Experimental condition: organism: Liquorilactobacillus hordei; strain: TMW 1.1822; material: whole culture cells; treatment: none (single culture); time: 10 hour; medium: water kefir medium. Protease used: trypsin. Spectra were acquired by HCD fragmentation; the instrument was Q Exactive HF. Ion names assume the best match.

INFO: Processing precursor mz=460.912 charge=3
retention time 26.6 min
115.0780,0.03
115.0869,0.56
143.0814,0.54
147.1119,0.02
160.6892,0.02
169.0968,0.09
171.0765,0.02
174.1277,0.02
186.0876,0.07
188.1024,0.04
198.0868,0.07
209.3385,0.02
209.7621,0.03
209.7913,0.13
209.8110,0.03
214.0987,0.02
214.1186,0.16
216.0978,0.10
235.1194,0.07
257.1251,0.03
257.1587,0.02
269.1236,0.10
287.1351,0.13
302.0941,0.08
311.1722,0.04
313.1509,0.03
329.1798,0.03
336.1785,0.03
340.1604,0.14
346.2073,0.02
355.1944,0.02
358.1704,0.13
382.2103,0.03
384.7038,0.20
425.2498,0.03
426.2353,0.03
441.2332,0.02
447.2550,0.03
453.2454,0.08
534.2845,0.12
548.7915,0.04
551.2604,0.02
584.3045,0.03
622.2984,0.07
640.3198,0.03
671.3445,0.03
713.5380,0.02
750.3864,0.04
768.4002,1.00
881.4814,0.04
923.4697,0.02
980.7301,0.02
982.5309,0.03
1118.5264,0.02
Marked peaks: 147.1119: y1, 346.2073: y4, 447.2550: y5, 534.2845: y6, 671.3445: y7, 336.1785: y7^2, 768.4002: y8, 384.7038: y8^2, 881.4814: y9, 982.5309: y10, 548.7915: y11^2, 584.3045: y12^2, 143.0814: b2, 214.1186: b3, 329.1798: y4-NH3, 750.3864: y8-H2O, 115.0869: a2, 186.0876: internal AN, 188.1024: internal NT-CO, 198.0868: internal NT-H2O, 216.0978: internal NT, 235.1194: internal PH, 257.1251: internal AAN, 269.1236: internal ANT-H2O, 287.1351: internal ANT, 358.1704: internal AANT, 426.2353: internal NTIP, 551.2604: internal PHSTGA
Peptide: AAAANTIPHSTGAAK (0.99)
Modified residues: none | Calculated mass: 1379.7157 Da | Matched intensity: 78% | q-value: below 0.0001 | Protein's organism: Liquorilactobacillus hordei | Observed mass: 1379.714 Da | Residues whose order the peaks leave open: G12-A14